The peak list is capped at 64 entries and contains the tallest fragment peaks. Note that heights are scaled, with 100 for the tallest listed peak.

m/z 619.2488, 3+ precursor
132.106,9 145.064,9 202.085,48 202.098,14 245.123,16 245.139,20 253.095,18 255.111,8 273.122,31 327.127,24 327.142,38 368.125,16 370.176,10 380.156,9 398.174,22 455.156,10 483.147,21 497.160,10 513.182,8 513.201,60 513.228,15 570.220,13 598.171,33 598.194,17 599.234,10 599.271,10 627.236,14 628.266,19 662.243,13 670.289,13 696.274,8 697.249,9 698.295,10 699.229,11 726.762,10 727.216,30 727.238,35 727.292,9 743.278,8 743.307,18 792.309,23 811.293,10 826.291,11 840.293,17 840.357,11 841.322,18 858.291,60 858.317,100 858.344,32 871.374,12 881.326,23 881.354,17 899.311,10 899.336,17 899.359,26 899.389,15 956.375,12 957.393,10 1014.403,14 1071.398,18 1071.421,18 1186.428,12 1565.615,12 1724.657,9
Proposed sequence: SGGAPGGDADGGVDDDHDEL - very high
Monoisotopic mass: 1854.7140 Da
Precursor error: +5.7 ppm
Bond coverage: 14 of 19
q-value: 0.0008
Neutral mass: 1854.725 Da
Peak labels:
  132.11 y1
  145.06 b2
  202.09 b3
  245.12 a4
  255.11 b4-18
  273.12 b4
  327.13 internal-PGGD
  368.13 internal-DDH
  370.18 b5
  398.17 internal-PGGDA
  483.15 internal-DDDH
  497.16 internal-DHDE
  513.20 internal-PGGDAD
  513.23 y4
  599.23 b8
  628.27 y5
  670.29 b9
  743.28 y6
  792.31 y16^2+
  840.29 y7-18
  858.32 y7
  871.37 a12
  881.33 b12-18
  899.36 b12
  957.39 y8
  1014.40 y9
  1071.42 y10
  1186.43 y11
  1565.62 y16-18
  1724.66 b19

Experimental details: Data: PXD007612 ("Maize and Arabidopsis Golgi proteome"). Species in the dataset: Arabidopsis thaliana and Zea mays. Sucrose-gradient flotation centrifugation of membranes, optional free-flow electrophoresis fractionation, acetone precipitation, overnight trypsin digestion; nanoLC on C18 ChromXP trap and analytical columns (120 min) coupled to a TripleTOF 5600 plus. Proteins were cut into peptides with trypsin. Measurements were performed with TripleTOF 5600 as the instrument.